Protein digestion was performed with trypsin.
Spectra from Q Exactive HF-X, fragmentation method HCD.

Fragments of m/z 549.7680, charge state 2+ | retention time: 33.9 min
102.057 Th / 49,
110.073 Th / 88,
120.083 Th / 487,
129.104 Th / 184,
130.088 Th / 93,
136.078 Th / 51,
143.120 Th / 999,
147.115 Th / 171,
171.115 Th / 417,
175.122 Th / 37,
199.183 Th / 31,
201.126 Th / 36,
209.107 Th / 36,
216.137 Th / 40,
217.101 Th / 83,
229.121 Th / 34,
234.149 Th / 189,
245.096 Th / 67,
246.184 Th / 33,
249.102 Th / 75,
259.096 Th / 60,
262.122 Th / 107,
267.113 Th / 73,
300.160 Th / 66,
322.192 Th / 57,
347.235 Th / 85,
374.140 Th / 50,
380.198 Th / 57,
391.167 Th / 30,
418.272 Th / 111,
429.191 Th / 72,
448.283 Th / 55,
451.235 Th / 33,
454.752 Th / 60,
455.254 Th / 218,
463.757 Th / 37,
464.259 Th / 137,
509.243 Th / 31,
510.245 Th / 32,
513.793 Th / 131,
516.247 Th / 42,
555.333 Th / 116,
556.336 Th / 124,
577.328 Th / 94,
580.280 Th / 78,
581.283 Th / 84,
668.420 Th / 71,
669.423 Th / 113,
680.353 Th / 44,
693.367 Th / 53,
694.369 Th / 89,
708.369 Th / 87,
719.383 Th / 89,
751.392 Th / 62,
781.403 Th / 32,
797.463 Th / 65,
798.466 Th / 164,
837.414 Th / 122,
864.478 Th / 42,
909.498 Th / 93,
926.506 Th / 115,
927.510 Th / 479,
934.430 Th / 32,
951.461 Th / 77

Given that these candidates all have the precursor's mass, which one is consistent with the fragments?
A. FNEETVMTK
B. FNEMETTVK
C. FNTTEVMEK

It is B, FNEMETTVK. b and y ions that find a matching peak: 6 for A, 10 for B and 4 for C.

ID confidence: 99%
Identified fragments:
imm F: 120.08
y1-H2O: 129.10
y1: 147.12
y7: 837.41
b2: 262.12
y5: 577.33
y1-NH3: 130.09
y6: 708.37
y3: 347.24
y8: 951.46
b2-NH3: 245.10
y4: 448.28
b3-NH3: 374.14
imm E: 102.06
y2: 246.18
y8-NH3: 934.43
b3: 391.17